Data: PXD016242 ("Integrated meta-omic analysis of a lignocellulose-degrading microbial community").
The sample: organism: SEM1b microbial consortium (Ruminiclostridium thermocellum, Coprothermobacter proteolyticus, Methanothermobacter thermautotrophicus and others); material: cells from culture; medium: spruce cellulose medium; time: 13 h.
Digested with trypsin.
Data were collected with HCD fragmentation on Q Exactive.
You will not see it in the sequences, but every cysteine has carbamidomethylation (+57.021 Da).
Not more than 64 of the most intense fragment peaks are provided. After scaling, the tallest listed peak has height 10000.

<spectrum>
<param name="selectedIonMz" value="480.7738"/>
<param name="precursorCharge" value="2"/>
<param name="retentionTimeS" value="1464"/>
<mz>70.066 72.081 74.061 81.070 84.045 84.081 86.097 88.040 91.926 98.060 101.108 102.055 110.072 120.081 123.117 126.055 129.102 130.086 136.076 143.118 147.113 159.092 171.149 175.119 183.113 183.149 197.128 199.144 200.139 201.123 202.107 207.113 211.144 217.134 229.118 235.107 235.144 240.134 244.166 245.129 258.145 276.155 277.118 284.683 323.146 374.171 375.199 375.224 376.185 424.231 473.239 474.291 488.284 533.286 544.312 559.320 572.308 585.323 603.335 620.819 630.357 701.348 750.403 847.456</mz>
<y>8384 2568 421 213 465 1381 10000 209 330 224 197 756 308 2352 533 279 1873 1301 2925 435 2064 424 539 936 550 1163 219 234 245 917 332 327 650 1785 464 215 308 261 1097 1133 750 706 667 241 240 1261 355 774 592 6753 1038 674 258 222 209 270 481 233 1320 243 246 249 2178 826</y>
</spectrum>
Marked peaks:
y1: 147.11
y2: 276.16
y3: 375.22
y4: 474.29
y5: 603.34
y6: 750.40
y7: 847.46
y7(2+): 424.23
b2: 211.14
y1-H2O: 129.10
y1-NH3: 130.09
y2-H2O: 258.15
y5-H2O: 585.32
a2: 183.15
int VV-CO: 171.15
int VV: 199.14
int EV-CO: 201.12
int PF-CO: 217.13
int EV: 229.12
int PF: 245.13
int FE: 277.12
int PFE: 374.17
int FEV: 376.19
int PFEV: 473.24
int PFEVV: 572.31
int PFEVVE: 701.35
immonium P: 70.07
immonium V: 72.08
immonium E-H2O: 84.05
immonium K-NH3: 84.08
immonium L/I: 86.10
immonium K: 101.11
immonium E: 102.06
immonium F: 120.08
Peptide: LPFEVVEK - 99%
Modifications: none; Elemental formula: C46H73N9O13; Calculated monoisotopic mass: 959.5328 Da; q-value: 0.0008; From protein: Adenine phosphoribosyltransferase (apt, B5Y8Y0); Protein's organism: Coprothermobacter proteolyticus; Order taken from the database: none